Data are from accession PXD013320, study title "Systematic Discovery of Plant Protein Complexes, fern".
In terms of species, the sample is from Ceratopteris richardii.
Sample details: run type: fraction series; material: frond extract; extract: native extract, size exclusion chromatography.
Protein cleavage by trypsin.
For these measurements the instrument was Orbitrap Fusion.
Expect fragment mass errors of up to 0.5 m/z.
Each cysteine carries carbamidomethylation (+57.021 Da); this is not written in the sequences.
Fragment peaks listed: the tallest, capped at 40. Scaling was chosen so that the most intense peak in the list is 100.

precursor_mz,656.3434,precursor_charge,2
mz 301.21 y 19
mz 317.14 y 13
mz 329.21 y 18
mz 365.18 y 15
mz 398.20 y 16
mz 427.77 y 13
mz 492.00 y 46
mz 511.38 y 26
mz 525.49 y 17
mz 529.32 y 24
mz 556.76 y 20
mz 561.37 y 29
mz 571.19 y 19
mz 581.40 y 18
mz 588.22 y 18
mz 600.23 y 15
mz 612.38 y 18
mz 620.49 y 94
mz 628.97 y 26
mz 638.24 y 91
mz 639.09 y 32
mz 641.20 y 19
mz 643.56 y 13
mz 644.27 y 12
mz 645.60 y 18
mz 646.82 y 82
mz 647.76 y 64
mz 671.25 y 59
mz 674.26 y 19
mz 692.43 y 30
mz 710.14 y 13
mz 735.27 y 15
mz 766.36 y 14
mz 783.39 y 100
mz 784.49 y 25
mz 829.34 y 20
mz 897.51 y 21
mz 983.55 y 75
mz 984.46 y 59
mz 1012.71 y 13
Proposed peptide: TGGISIYPSTTSK
Probability: 0.90
Modifications: none; Elemental formula: C57H94N14O21; Calculated mass: 1310.6718 Da; Precursor mass error: +0.3 ppm; Explained intensity: 40%; Bond coverage: 3 of 12; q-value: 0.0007; Observed mass: 1310.672 Da; Residues the ladder does not order: T1-I4, S5-I6, P8-K13
Explained peaks:
301.21 → a4
329.21 → b4
398.20 → b5-H2O
511.38 → b6-H2O
529.32 → b6
620.49 → y6
692.43 → b7
766.36 → y7-NH3
783.39 → y7
784.49 → y7 iso1
983.55 → y9
984.46 → y9 iso1